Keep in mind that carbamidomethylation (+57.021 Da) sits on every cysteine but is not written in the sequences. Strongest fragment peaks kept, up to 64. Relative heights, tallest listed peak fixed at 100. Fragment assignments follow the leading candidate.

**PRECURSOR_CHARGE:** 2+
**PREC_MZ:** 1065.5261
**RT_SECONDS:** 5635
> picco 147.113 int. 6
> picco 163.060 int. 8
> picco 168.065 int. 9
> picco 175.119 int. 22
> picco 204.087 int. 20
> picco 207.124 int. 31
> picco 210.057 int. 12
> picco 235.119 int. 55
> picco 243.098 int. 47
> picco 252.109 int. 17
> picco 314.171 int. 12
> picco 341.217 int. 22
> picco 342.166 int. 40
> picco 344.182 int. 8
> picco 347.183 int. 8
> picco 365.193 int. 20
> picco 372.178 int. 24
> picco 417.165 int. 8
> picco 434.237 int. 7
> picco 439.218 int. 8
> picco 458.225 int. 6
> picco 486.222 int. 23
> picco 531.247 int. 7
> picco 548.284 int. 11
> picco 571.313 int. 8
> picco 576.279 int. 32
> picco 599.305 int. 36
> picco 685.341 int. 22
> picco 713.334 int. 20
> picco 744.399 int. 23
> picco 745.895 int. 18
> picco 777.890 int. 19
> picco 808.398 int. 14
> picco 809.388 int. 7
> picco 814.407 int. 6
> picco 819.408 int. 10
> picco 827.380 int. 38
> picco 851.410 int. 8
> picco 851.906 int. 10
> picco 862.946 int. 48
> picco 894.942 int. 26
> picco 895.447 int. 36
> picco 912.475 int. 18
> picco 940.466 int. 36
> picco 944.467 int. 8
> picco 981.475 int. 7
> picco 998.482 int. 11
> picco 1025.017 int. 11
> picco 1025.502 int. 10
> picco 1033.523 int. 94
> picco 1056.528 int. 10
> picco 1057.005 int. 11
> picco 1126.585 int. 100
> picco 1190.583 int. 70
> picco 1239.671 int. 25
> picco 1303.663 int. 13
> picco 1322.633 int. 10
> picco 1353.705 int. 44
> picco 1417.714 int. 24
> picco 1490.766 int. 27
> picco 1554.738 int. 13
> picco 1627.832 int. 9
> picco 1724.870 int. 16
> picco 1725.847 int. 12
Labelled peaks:
y1: 175.119
y4: 434.237
y5: 548.284
y7: 808.398
y11: 1190.583
y12: 1303.663
y13: 1417.714
y14²⁺: 777.890
y16²⁺: 894.942
y17²⁺: 944.467
b2: 243.098
b3: 342.166
b4: 439.218
b5: 576.279
b6: 713.334
b7: 827.380
b8: 940.466
b12: 1322.633
y5-NH3: 531.247
y7-CH4SO: 744.399
y11-CH4SO: 1126.585
y12-CH4SO: 1239.671
y13-CH4SO: 1353.705
y14-CH4SO: 1490.766
y15-CH4SO: 1627.832
y16-CH4SO²⁺: 862.946
y17-CH4SO²⁺: 912.475
a3: 314.171
a6: 685.341
prec-CH4SO²⁺: 1033.523
prec-H2O²⁺: 1056.528
prec-NH3²⁺: 1057.005
internal HNI: 365.193
internal PHH: 372.178
internal PHHN: 486.222
internal PHHNI: 599.305
y16²⁺ M+1: 895.447
Assignment: [Acetyl]-AEVPHHNIPAVDM[Oxidation]LNATSR (very high, 99%)
Formula: C90H144N28O30S; Error: +2.5 ppm; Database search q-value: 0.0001; From protein: Probable V-type proton ATPase subunit H 2 (vha-15, Q22494); Observed mass: 2129.038 Da; Stretches of unproven order: A1-E2, P9-D12, M13-L14, A16-S18

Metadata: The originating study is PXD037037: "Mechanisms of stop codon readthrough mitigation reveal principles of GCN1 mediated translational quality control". The study's record names Caenorhabditis elegans and Homo sapiens. Protease used: trypsin. Recorded with HCD fragmentation (instrument: Q Exactive HF).